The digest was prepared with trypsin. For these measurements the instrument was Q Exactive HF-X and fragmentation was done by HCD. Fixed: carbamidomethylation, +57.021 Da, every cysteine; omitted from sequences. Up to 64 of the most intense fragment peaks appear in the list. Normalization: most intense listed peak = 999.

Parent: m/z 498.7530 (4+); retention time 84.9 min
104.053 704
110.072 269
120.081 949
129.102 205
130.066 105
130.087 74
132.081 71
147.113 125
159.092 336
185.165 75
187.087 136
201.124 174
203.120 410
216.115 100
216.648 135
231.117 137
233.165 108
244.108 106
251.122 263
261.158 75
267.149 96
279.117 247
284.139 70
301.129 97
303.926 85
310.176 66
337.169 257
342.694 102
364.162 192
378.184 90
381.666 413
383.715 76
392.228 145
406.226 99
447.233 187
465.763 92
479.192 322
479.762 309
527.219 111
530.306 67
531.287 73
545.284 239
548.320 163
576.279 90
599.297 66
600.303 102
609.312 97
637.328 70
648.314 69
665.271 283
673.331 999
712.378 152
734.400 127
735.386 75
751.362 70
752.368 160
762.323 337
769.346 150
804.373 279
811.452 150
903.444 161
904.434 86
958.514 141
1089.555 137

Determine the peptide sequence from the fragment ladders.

At charge 4+, a precursor m/z of 498.7530 gives a neutral mass of 1990.983 Da.

Here is the y series, read from the C-terminus and starting from water plus a proton (19.018):
y1 147.113: +128.095 = K
y2 310.176: +163.063 = Y
y3 447.233: +137.057 = H
y4 576.279: +129.046 = E
y5 673.331: +97.052 = P
y6 804.373: +131.042 = M
y7 903.444: +99.071 = V
From the final y ion to the full peptide (MH+): 1088.55 = an open gap

The b-ion series, read from the N-terminus, with a start of 1.007 (one proton):
b(n) 599.297: +598.290 = an open gap
b(n) 712.378: +113.081 = L/I
b(n) 811.452: +99.074 = V
b(n) 958.514: +147.062 = F
b(n) 1089.555: +131.041 = M

What the steps support is [598.290]LVFMVMPEHYK; they leave the rest open. L is written for L/I.

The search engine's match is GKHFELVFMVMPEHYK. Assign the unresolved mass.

The gap of 598.290 is GKHFE, calculated 598.286.
Peptide mass: 1990.980 Da (calculated).

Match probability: 99%
Peak identities: 104.053 -> imm M, 110.072 -> imm H, 120.081 -> imm F, 129.102 -> y1-H2O, 130.087 -> y1-NH3, 147.113 -> y1, 203.120 -> int(MV-CO), 231.117 -> int(MV), 251.122 -> int(FM-CO), 279.117 -> int(FM), 301.129 -> int(HY), 310.176 -> y2, 337.169 -> y5++, 364.162 -> int(PEH), 378.184 -> int(VFM), 406.226 -> b7++, 447.233 -> y3, 479.762 -> b8++, 545.284 -> b9++, 576.279 -> y4, 599.297 -> b5, 673.331 -> y5, 712.378 -> b6, 804.373 -> y6, 811.452 -> b7, 903.444 -> y7, 958.514 -> b8, 1089.555 -> b9
Probable co-eluting peptide: TPHVLWPWGCDK/3 at m/z 499.24, with 479.192 -> y4, 548.320 -> b5, 665.271 -> y5, 734.400 -> b6, 762.323 -> y6